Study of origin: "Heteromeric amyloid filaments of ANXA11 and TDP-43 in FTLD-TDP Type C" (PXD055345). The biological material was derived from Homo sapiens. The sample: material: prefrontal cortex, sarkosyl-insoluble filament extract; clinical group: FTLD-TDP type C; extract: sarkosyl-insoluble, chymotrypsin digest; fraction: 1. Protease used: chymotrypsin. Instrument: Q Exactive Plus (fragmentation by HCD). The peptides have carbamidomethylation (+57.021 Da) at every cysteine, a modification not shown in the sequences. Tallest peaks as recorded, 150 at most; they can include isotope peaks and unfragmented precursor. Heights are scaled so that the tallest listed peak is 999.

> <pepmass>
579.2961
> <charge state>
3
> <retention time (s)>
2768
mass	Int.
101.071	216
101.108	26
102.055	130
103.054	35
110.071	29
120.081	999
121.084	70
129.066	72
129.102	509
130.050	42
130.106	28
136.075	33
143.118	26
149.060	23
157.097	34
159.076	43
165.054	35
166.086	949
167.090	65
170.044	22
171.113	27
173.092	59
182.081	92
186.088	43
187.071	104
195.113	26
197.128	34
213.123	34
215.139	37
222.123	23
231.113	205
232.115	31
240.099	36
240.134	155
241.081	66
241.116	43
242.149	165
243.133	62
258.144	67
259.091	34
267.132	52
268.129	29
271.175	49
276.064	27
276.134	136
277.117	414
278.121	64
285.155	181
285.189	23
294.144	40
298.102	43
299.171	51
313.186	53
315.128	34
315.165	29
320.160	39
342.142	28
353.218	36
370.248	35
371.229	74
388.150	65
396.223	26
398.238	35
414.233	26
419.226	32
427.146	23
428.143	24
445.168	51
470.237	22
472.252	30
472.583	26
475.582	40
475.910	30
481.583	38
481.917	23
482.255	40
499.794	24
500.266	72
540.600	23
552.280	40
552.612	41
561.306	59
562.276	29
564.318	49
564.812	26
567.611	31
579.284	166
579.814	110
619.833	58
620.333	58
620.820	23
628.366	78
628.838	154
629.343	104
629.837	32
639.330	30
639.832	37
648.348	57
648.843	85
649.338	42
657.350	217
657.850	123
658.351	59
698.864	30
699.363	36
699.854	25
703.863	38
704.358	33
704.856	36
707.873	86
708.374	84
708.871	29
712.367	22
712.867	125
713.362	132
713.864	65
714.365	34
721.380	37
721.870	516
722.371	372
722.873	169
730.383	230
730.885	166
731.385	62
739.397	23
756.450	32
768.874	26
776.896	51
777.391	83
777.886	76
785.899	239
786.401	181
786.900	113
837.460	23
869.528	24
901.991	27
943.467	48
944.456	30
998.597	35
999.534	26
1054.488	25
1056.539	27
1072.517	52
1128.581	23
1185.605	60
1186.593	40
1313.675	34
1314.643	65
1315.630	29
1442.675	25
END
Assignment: KEIEKKLEEEGEQF [99%]
Elemental formula: C76H122N18O28 | Backbone bonds with an ion: 10 of 13 | Species: Homo sapiens
Fragment ions:
101.071: immonium Q
101.108: a1
102.055: immonium E
120.081: immonium F
121.084: immonium F+i
159.076: EG-CO internal
166.086: y1
167.090: y1+i
187.071: EG internal
215.139: EI-CO internal
240.134: b2-H2O
241.081: EE-H2O internal
241.116: b2-NH3
243.133: EI internal
258.144: b2
259.091: EE internal
276.134: y2-H2O
277.117: y2-NH3
278.121: y2-NH3+i
294.144: y2
315.128: GEQ internal
353.218: b3-H2O
371.229: b3
482.255: b4-H2O
499.794: b8^2
500.266: b4
564.318: b9^2
619.833: b10-H2O^2
620.333: b10-H2O^2+i
628.366: b5
628.838: b10^2
629.343: b10^2+i
648.348: b11-H2O^2
657.350: b11^2
657.850: b11^2+i
658.351: b11^2+2i
712.867: b12-H2O^2
713.362: b12-NH3^2
713.864: b12-NH3^2+i
714.365: b12-NH3^2+2i
721.870: b12^2
722.371: b12^2+i
722.873: b12^2+2i
776.896: b13-H2O^2
777.391: b13-NH3^2
777.886: b13-NH3^2+i
785.899: b13^2
786.401: b13^2+i
786.900: b13^2+2i